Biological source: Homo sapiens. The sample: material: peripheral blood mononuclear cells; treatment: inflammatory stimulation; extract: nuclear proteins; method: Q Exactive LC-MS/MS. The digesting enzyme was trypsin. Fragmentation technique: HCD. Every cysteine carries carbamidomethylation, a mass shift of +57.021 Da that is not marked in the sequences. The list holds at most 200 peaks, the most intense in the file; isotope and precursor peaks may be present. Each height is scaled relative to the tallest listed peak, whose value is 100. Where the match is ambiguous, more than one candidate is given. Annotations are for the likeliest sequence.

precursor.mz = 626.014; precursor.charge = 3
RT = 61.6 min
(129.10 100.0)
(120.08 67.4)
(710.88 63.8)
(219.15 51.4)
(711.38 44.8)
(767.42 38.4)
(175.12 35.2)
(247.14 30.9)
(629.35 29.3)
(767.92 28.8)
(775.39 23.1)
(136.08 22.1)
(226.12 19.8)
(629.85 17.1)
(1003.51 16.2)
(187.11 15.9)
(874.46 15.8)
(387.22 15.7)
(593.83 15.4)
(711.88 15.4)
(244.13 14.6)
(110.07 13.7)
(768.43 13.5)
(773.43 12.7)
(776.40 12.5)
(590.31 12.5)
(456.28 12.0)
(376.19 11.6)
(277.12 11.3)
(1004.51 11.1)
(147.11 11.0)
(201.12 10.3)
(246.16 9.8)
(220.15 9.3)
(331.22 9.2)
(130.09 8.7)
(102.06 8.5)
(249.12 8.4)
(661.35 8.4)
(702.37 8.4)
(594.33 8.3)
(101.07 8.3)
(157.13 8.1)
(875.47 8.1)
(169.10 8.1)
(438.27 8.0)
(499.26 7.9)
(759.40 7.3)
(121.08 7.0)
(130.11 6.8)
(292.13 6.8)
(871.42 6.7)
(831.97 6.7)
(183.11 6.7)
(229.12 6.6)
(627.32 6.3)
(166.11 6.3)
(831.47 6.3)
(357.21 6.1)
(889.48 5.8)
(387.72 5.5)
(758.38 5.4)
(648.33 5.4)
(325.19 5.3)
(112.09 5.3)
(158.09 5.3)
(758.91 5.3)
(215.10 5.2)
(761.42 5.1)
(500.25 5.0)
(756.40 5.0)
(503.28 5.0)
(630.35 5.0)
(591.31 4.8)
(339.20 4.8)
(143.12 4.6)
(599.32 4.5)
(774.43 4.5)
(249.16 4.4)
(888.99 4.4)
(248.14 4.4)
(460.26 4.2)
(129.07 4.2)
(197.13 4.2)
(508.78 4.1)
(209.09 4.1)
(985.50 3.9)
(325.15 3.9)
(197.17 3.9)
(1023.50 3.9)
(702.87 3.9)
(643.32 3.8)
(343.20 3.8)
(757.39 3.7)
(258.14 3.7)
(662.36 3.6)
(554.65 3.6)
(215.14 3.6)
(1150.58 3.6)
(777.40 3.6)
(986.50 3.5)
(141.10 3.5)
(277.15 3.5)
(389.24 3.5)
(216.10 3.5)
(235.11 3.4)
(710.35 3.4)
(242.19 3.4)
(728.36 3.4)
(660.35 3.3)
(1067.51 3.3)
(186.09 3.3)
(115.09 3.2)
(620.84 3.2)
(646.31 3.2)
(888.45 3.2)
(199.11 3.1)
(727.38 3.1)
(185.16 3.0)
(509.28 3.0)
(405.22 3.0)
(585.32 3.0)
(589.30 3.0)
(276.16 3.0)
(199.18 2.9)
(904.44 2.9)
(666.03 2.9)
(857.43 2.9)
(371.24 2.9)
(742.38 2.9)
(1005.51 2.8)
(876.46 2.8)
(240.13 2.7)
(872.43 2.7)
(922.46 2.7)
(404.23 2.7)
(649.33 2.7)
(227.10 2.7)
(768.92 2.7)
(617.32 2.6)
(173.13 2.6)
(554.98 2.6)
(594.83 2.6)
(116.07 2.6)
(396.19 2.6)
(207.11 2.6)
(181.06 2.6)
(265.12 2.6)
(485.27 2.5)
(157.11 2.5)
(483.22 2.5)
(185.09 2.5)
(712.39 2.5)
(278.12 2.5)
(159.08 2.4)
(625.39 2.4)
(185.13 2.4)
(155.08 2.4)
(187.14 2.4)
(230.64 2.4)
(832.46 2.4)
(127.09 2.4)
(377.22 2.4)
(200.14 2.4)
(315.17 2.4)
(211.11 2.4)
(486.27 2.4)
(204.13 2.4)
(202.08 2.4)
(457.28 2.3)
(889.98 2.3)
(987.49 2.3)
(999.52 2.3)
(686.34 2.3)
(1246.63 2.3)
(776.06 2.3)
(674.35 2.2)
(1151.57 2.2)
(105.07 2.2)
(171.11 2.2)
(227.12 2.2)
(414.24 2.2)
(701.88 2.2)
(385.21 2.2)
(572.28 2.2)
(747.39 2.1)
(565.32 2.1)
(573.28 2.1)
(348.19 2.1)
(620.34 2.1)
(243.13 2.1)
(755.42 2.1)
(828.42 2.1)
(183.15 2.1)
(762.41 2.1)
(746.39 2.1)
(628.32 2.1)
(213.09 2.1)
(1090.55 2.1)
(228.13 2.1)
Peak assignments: y1 (175.12) | y2 (331.22) | y2^2+ (166.11) | y3 (460.26) | y3^2+ (230.64) | y4 (589.30) | y5 (660.35) | y6 (773.43) | y6^2+ (387.22) | y7 (888.45) | y8^2+ (508.78) | y9^2+ (565.32) | y10^2+ (593.83) | y11^2+ (629.35) | y12^2+ (710.88) | y13^2+ (767.42) | y14^2+ (831.47) | y14^3+ (554.65) | y15^2+ (888.99) | b2 (215.10) | b3 (343.20) | b4 (456.28) | y1-H2O (157.11) | y1-NH3 (158.09) | y4-NH3 (572.28) | y5-NH3 (643.32) | y6-H2O (755.42) | y6-NH3 (756.40) | y7-NH3 (871.42) | y8-NH3 (999.52) | y10-NH3^2+ (585.32) | y11-NH3^2+ (620.84) | y12-H2O^2+ (701.88) | y12-NH3^2+ (702.37) | y13-NH3^2+ (758.91) | b3-H2O (325.19) | b4-H2O (438.27) | a2 (187.11) | precursor-NH3^3+ (620.34) | YAG internal (292.13) | LYA internal (348.19) | DKL internal (357.21) | GLKD internal (414.24) | immonium E (102.06) | immonium R-NH3 (112.09) | immonium Y (136.08) | y6^2+ iso1 (387.72) | b4 iso1 (457.28) | y8^2+ iso1 (509.28) | y14^3+ iso1 (554.98) | y10^2+ iso1 (594.33) | y10^2+ iso2 (594.83) | y11^2+ iso1 (629.85) | y11^2+ iso2 (630.35) | y12-NH3^2+ iso1 (702.87) | y12^2+ iso1 (711.38) | y12^2+ iso2 (711.88) | y12^2+ iso3 (712.39) | y13^2+ iso1 (767.92) | y13^2+ iso2 (768.43) | y13^2+ iso3 (768.92) | y6 iso1 (774.43) | y14^2+ iso1 (831.97) | y14^2+ iso2 (832.46) | y7-NH3 iso1 (872.43) | y15^2+ iso1 (889.48) | y15^2+ iso2 (889.98)
Peptide: VDKLYAGLKDLAEERR (almost certain)
Calculated mass: 1875.0214 Da; Share of listed intensity explained: 41%; Bonds covered: 15 of 15; Source protein: Spectrin beta chain, non-erythrocytic 1 (SPTBN1, Q01082); Position in protein: 1676-1691; Taxon: Homo sapiens; Measured neutral mass: 1875.020 Da; Residues whose order the peaks leave open: none